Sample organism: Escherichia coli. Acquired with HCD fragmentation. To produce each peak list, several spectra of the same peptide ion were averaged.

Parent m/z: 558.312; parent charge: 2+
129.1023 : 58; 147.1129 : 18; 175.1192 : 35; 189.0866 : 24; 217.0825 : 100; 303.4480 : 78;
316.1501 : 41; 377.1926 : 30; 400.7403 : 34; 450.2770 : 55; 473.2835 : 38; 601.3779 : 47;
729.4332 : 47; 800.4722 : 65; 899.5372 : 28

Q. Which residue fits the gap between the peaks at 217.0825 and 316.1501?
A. Subtraction gives 99.0676, which matches the residue mass of valine (V) (99.0684).

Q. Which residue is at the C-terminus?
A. R = arginine.

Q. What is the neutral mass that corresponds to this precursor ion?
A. 1114.609 Da, which is the difference m/z − 1.00728 multiplied by 2.

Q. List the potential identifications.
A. SEVAQKVQAR, 99%

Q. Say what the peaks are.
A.
- y(1), 175.12
- a(2), 189.09
- b(2), 217.08
- b(3), 316.15
- y(7)++, 400.74
- y(8)++, 450.28
- y(4), 473.28
- y(5), 601.38
- y(6), 729.43
- y(7), 800.47
- y(8), 899.54

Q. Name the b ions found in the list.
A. b2 and b3.

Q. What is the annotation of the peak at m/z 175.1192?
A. The peak at m/z 175.1192 is the ion y(1), which here means the last residue (R), charge 1+.

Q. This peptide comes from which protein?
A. Bifunctional protein FolD (folD, P24186), residues 17 to 26.